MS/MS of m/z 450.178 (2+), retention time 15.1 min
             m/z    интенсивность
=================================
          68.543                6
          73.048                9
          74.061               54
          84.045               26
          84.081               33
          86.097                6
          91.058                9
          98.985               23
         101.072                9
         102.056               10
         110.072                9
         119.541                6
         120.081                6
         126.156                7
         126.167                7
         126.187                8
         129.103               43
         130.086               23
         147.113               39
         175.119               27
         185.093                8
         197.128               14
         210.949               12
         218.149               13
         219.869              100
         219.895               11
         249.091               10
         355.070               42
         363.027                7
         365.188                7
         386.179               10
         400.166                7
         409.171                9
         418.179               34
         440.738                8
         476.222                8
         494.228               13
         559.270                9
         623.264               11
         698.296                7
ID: M(ox)EEEM(ox)AK [0.99]
PTMs: oxidation on M1 and oxidation on M5 | Chemical formula: C34H58N8O16S2 | Calculated monoisotopic mass: 898.3412 Da | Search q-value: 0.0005 | Neutral mass: 898.341 Da
Fragment ions: y1 = 147.113, y2 = 218.149, y3 = 365.188, y4 = 494.228, y5 = 623.264, y1-H2O = 129.103, y1-NH3 = 130.086, y4-H2O = 476.222, y5-CH4SO = 559.270, a2 = 249.091, prec-CH4SO++ = 418.179, immonium E-H2O = 84.045, immonium K-NH3 = 84.081, immonium E = 102.056

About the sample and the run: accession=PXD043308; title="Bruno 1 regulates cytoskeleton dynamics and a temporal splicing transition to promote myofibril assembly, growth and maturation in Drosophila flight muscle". Sample source (organism): Drosophila melanogaster. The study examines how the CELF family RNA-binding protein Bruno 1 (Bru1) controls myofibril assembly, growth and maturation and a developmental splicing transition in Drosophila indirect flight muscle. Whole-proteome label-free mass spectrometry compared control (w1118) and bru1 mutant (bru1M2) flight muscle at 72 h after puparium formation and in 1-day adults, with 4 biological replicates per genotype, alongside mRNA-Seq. Protein digestion was performed with trypsin. MS instrument: Q Exactive HF | fragmentation: HCD.